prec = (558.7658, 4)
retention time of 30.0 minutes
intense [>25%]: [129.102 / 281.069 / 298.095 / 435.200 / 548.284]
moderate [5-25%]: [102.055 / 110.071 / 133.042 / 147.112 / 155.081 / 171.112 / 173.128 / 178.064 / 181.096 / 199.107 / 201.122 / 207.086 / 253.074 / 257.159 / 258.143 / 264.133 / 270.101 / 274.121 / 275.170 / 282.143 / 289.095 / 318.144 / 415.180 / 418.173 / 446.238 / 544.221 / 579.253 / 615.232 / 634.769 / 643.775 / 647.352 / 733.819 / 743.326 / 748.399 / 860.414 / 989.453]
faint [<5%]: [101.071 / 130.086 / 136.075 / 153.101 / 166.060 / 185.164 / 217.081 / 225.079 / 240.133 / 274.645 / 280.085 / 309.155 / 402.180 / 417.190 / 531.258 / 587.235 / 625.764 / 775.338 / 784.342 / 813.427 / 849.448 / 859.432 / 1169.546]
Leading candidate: C[Carbamidomethyl]HPGYKPTTDEPTTVIC[Carbamidomethyl]QK 0.99
Modified residues: carbamidomethylation on C1 and carbamidomethylation on C17; Elemental formula: C95H150N26O32S2; Precursor mass error: -0.4 ppm; Share of listed intensity explained: 80%; Residues whose order the peaks leave open: C1-H2, P3-Y5, P7-D10
Identified fragments:
298.095: b2
548.284: y4
435.200: y3
129.102: y1-H2O
647.352: y5
748.399: y6
643.775: b11++
270.101: a2
258.143: y2-NH3
173.128: internal TV-CO
446.238: internal PGYK
110.071: H immonium
289.095: internal C[Carbamidomethyl]Q
275.170: y2
579.253: b10++
171.112: internal PT-CO
133.042: a1
615.232: b5
318.144: internal PGY
415.180: internal PTTD
181.096: internal PT-H2O
257.159: y2-H2O
199.107: internal PT
544.221: internal PTTDE
274.121: internal IC[Carbamidomethyl]
634.769: b11-H2O++
418.173: y3-NH3
155.081: internal PG
201.122: internal TV
733.819: b13-H2O++
102.055: E immonium
743.326: b6
147.112: y1
101.071: Q immonium
417.190: y3-H2O
136.075: Y immonium
587.235: a5
130.086: y1-NH3
280.085: b2-H2O
274.645: y4++
849.448: y7
531.258: y4-NH3
217.081: internal TD
784.342: b14-H2O++
402.180: internal IC[Carbamidomethyl]Q

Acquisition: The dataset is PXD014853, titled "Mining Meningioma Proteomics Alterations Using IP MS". Species: Homo sapiens. Interaction partners of Annexin A2 (ANXA2) were sought in meningioma brain tumor tissue by immunoprecipitation with an ANXA2-specific antibody followed by LC-MS/MS. This belongs to a larger proteomics study of meningioma grades versus non-tumor controls. Recorded for this sample: material: brain tumor tissue lysate; treatment: immunoprecipitation with anti-ANXA2 antibody; extract: ANXA2 immunoprecipitate, SDS-PAGE separated. Cleaved with trypsin. The fragmentation method was HCD, and the measurements were made on Q Exactive.